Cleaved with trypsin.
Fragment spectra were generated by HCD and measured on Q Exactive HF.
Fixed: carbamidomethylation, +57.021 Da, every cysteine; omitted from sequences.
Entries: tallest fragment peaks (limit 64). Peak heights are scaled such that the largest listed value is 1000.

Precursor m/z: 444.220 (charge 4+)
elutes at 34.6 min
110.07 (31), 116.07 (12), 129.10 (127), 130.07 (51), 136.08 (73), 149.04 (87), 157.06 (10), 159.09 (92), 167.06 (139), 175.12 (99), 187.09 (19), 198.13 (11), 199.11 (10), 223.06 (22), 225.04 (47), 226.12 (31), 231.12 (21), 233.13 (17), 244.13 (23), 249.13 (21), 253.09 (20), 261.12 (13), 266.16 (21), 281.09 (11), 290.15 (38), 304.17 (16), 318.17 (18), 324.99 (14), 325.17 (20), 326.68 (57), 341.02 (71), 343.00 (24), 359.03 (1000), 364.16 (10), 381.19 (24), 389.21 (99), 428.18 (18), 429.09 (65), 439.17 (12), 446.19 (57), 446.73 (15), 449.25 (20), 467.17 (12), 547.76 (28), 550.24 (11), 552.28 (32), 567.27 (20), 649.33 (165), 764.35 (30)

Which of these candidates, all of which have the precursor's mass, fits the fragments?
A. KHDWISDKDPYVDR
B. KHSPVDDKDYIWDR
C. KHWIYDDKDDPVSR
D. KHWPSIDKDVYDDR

It's A: KHDWISDKDPYVDR.

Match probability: 99%
What each peak is: 649.33 y5, 175.12 y1, 389.21 y3, 159.09 imm(W), 136.08 imm(Y), 446.19 internal SDKD, 290.15 y2, 552.28 y4, 110.07 imm(H), 764.35 y6, 547.76 y9++, 381.19 b3, 249.13 b2-NH3, 266.16 b2, 567.27 b4, 325.17 y5++, 446.73 y7++, 439.17 internal HDW, 550.24 b4-NH3, 364.16 b3-NH3